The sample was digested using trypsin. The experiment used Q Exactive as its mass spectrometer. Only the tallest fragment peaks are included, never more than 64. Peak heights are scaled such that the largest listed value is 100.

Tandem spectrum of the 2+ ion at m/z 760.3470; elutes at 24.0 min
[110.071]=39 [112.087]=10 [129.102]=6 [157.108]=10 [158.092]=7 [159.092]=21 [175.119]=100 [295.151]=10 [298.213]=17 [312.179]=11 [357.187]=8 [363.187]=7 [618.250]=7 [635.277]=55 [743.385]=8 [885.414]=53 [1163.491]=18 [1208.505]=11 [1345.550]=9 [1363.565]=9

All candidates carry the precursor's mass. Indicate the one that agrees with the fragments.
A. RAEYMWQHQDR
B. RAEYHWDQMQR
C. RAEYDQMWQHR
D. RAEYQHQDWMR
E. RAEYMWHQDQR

RAEYDQMWQHR, option C. Matched b and y ions by option: 5 for A, 5 for B, 9 for C, 5 for D and 5 for E.

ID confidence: 99%
Fragment assignments: imm. H = 110.07 | imm. R-NH3 = 112.09 | y1-H2O = 157.11 | y1-NH3 = 158.09 | imm. W = 159.09 | y1 = 175.12 | y2-NH3 = 295.15 | y2 = 312.18 | b3 = 357.19 | b5-NH3 = 618.25 | b5 = 635.28 | y6 = 885.41 | y8 = 1163.49 | b9 = 1208.51 | b10 = 1345.55 | y10 = 1363.57